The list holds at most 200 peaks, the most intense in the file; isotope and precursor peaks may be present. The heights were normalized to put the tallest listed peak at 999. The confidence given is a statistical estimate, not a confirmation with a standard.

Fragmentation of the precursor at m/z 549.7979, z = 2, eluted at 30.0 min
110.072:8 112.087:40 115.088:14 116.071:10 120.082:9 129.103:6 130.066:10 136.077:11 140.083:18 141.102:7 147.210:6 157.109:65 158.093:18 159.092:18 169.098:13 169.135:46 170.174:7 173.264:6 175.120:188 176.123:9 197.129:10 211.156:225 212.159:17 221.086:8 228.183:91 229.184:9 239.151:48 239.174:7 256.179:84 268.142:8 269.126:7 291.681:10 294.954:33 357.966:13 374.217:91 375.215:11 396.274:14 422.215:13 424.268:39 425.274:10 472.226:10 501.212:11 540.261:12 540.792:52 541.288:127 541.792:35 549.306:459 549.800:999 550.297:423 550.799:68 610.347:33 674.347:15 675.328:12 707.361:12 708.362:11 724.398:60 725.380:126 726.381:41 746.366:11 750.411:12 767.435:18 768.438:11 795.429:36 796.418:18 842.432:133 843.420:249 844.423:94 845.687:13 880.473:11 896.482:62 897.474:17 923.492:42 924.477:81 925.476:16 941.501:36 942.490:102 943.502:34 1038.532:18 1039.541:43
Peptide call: RVPAWN(deam)AQR (prob. 95%)
Molecular formula: C48H75N17O13; Calculated monoisotopic mass: 1097.5730 Da; Precursor error: +7.5 ppm; Matched intensity: 70%; From protein: Synaptotagmin-12 (SYT12, Q8IV01); Residues: 77-85; Organism: Homo sapiens; Observed mass: 1097.581 Da; Order taken from the database: none
Labelled peaks: Imm-R-NH3 at 112.087 | int. PA-CO at 141.102 | y1-H2O at 157.109 | y1-NH3 at 158.093 | Imm-W at 159.092 | int. PA at 169.098 | int. VP-CO at 169.135 | y1 at 175.120 | y1 isotope at 176.123 | int. VP at 197.129 | a2 at 228.183 | a2 isotope at 229.184 | b2-NH3 at 239.151 | b2 at 256.179 | y3 at 374.217 | a4 at 396.274 | y7²⁺ at 422.215 | b4 at 424.268 | b4 isotope at 425.274 | int. WN(deam)AQ at 501.212 | precursor-H2O²⁺ at 540.792 | precursor-NH3²⁺ at 541.288 | precursor-NH3²⁺ isotope at 541.792 | precursor²⁺ at 549.800 | precursor²⁺ isotope at 550.297 | precursor²⁺ 2nd isotope at 550.799 | b5 at 610.347 | y5 at 675.328 | b6 at 725.380 | b6 isotope at 726.381 | y6 at 746.366 | b7 at 796.418 | y7 at 843.420 | y7 isotope at 844.423 | a8 at 896.482 | b8 at 924.477 | b8 isotope at 925.476 | y8 at 942.490

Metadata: Source species: Homo sapiens. Digested with trypsin. Precursor fragmentation: HCD.